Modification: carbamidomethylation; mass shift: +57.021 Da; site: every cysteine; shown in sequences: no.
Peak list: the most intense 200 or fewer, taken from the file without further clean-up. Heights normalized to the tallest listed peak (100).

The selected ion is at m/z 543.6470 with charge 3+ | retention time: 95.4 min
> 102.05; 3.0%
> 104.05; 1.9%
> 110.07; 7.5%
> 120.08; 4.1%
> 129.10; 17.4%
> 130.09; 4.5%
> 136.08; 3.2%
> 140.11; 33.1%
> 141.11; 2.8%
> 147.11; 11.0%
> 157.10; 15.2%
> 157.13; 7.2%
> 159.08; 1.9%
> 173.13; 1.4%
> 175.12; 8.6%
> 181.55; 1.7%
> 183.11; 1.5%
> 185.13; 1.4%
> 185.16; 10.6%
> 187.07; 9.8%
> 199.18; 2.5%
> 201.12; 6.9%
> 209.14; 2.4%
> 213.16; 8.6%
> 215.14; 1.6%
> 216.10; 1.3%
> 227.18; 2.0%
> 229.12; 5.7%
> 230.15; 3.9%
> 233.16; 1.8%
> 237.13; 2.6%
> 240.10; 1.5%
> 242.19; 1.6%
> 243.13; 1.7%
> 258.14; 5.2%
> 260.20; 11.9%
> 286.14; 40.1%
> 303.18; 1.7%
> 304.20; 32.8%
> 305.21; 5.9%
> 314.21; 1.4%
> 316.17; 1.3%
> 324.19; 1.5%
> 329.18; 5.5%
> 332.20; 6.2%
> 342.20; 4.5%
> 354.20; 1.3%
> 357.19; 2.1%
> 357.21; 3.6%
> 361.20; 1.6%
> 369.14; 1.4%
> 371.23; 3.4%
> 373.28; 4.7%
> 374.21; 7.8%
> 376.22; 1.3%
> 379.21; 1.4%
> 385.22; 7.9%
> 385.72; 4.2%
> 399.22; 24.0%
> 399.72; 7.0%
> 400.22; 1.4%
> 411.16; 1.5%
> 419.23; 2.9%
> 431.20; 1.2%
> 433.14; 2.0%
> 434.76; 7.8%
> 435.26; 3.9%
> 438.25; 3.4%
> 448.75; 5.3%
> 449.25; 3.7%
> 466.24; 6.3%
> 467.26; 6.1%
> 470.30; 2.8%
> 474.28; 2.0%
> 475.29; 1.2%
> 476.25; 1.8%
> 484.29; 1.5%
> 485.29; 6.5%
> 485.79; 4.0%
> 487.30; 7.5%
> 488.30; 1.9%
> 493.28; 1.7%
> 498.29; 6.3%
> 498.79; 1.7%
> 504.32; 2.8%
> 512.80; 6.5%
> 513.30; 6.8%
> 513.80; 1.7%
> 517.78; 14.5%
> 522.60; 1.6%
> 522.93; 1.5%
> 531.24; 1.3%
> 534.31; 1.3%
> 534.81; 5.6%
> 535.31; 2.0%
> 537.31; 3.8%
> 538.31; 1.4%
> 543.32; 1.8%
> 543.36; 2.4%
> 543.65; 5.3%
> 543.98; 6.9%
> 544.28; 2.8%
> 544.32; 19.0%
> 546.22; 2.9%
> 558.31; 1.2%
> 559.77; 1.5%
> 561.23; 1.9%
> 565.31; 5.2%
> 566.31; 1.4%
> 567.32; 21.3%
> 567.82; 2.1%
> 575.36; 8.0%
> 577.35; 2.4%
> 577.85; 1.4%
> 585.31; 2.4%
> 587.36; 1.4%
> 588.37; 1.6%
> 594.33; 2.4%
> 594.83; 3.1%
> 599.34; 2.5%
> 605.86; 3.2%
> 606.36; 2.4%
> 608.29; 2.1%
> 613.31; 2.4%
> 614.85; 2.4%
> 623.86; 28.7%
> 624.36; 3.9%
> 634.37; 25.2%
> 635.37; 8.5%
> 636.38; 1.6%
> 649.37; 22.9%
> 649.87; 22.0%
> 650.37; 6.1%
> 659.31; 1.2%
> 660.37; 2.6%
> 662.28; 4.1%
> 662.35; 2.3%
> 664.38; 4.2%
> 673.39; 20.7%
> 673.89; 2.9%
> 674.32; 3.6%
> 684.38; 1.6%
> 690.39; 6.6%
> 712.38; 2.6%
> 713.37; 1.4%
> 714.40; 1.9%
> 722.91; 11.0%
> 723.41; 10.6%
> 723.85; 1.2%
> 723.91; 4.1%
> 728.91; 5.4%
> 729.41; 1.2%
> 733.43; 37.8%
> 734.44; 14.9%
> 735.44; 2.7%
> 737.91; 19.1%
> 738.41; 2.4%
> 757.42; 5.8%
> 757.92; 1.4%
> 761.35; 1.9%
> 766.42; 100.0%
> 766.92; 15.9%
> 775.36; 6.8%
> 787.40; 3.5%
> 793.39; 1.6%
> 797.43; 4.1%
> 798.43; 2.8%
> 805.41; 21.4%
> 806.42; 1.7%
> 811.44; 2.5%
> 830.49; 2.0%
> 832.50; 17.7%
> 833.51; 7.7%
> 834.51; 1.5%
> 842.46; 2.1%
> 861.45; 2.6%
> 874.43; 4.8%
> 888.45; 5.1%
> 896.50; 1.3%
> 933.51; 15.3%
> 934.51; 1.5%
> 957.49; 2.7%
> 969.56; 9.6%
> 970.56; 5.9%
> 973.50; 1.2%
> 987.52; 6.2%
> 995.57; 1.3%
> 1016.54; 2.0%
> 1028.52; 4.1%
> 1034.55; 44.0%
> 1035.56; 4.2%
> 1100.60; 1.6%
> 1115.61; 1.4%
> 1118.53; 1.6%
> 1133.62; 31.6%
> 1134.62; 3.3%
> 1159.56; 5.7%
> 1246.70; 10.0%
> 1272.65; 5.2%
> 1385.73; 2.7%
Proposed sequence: K(+56.03)FSGK(+56.03)HVVFIAQR (moderate, 80%)
Precursor neutral mass: 1627.919 Da
Peak identities:
ion	m/z
Imm-H	110.07
Imm-F	120.08
a1+	157.13
y1+	175.12
y2+	303.18
a2+	304.20
a2+ M+1	305.21
SGK(+56.03) internal	329.18
b2+	332.20
y3-NH3+	357.19
y3+	374.21
GK(+56.03)H internal	379.21
b6++	399.22
b6++ M+1	399.72
b6++ M+2	400.22
b3+	419.23
b7++	448.75
b7++ M+1	449.25
SGK(+56.03)H internal	466.24
b4+	476.25
y8++	485.29
y8++ M+1	485.79
y4+	487.30
y4+ M+1	488.30
b8++	498.29
b8++ M+1	498.79
parent+++	543.65
parent+++ M+1	543.98
y9++	577.35
y9++ M+1	577.85
y10++	605.86
y10++ M+1	606.36
y5+	634.37
y5+ M+1	635.37
y5+ M+2	636.38
y11++	649.37
y11++ M+1	649.87
y11++ M+2	650.37
b5+	660.37
y12++	722.91
y12++ M+1	723.41
y12++ M+2	723.91
y6+	733.43
y6+ M+1	734.44
y6+ M+2	735.44
b6+	797.43
b6+ M+1	798.43
y7+	832.50
y7+ M+1	833.51
y7+ M+2	834.51
b7+	896.50
y8+	969.56
y8+ M+1	970.56
b8+	995.57

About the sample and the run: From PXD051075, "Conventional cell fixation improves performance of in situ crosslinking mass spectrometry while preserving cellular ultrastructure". The study covers Escherichia coli and Homo sapiens. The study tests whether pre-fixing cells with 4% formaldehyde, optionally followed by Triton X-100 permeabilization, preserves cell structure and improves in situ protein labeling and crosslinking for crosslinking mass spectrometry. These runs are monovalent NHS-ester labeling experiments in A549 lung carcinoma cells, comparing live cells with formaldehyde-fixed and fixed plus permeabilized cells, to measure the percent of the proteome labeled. Experimental condition: strain: A549; material: cells; treatment: 4% formaldehyde fixation; dose: 1 mM labeling reagent; time: 30 min labeling; medium: Ham's F-12K with 10% FBS. Protein digestion was performed with trypsin. Acquired on Orbitrap Eclipse with HCD.